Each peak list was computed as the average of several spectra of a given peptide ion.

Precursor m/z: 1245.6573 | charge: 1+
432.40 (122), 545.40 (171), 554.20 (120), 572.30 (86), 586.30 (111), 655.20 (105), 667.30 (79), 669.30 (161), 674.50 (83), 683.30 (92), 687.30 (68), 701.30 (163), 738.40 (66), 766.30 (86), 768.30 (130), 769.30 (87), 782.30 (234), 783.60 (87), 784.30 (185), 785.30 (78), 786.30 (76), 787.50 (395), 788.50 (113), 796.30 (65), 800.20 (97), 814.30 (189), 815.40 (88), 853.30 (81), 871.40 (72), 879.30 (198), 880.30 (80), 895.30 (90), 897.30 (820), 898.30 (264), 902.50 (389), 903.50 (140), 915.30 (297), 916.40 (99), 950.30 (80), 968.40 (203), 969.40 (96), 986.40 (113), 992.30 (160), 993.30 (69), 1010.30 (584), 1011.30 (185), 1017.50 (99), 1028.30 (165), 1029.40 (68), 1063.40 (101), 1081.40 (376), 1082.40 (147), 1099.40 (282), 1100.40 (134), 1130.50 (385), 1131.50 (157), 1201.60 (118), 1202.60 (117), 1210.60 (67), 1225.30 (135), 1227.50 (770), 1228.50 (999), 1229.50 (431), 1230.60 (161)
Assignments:
- 545.40: y5
- 787.50: y7 +LE
- 902.50: y8 +D
- 1017.50: y9 +D
- 1130.50: y10 +I
- 572.30: b5
- 701.30: b6 +E
- 814.30: b7 +L
- 915.30: b8 +T
- 1028.30: b9 +L
- 1099.40: b10 +A
- 554.20: b5-H2O
- 683.30: b6-H2O
- 796.30: b7-H2O
- 897.30: b8-H2O
- 1010.30: b9-H2O
- 1081.40: b10-H2O
- 1227.50: parent-H2O
- 1228.50: parent-NH3
- 788.50: y7 isotope
- 815.40: b7 isotope
- 898.30: b8-H2O isotope
- 903.50: y8 isotope
- 916.40: b8 isotope
- 1011.30: b9-H2O isotope
- 1029.40: b9 isotope
- 1082.40: b10-H2O isotope
- 1100.40: b10 isotope
- 1131.50: y10 isotope
Matches:
1. DIDDLELTLAK	almost certain
Mods: none
Formula: C54H92N12O21
Calculated monoisotopic mass: 1244.6500 Da
Intensity explained: 65%
Residues whose order the peaks leave open: none

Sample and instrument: Sampled organism(s): Rattus norvegicus. Fragmentation method: CID. Fragments were measured at unit resolution, so match them within 0.5 m/z.